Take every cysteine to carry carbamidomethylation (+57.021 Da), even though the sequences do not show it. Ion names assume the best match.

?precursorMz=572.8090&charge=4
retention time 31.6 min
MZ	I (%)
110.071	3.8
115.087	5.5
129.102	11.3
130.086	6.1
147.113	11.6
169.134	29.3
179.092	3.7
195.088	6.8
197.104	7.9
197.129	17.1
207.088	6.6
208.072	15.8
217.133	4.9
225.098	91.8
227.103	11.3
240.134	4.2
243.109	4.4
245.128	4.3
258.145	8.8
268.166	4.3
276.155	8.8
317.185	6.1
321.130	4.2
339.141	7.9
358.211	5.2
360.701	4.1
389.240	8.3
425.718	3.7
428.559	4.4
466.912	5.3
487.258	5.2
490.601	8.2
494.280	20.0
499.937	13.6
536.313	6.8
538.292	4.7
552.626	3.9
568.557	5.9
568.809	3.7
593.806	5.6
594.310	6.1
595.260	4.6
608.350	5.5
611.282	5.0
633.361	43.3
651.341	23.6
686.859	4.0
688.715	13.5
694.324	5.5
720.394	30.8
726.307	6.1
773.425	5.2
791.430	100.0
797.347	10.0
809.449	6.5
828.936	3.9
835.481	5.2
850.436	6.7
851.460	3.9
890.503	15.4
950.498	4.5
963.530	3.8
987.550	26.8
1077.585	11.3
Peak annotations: 110.071 Imm-H; 129.102 y_1-H2O; 130.086 y_1-NH3; 147.113 y_1; 169.134 int(PV-CO); 197.104 a_2; 197.129 int(PV); 207.088 b_2-H2O; 217.133 int(PF-CO); 225.098 b_2; 227.103 int(PE); 243.109 int(NQ); 245.128 int(PF); 258.145 y_2-H2O; 268.166 int(PVA); 276.155 y_2; 317.185 y_5(2+); 321.130 b_3-H2O; 339.141 b_3; 358.211 int(PFL); 360.701 y_6(2+); 389.240 y_3; 425.718 b_7(2+); 466.912 b_12(3+); 487.258 int(PFLE); 494.280 y_9(2+); 499.937 b_13(3+); 536.313 y_4; 538.292 b_9(2+); 552.626 b_15(3+); 568.557 precursor-NH3(4+); 568.809 precursor-NH3(4+) 13C; 595.260 b_5; 633.361 y_5; 651.341 b_11(2+); 688.715 y_18(3+); 694.324 b_6; 720.394 y_6; 773.425 y_7-H2O; 791.430 y_7; 850.436 b_7; 890.503 y_8; 950.498 b_17(2+); 987.550 y_9
Sequences that fit:
1. SHNQQVRPKPEPVASPFLEK (confident)
Calculated mass: 2287.2073 Da
Intensity explained: 83%
From protein: Protoheme IX farnesyltransferase, mitochondrial (COX10, Q12887)
Precursor neutral mass: 2287.207 Da
Residues whose order the peaks leave open: S1-H2, P8-K9, P10-E11

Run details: Biological source: Homo sapiens. Digested with trypsin. Fragmentation | HCD.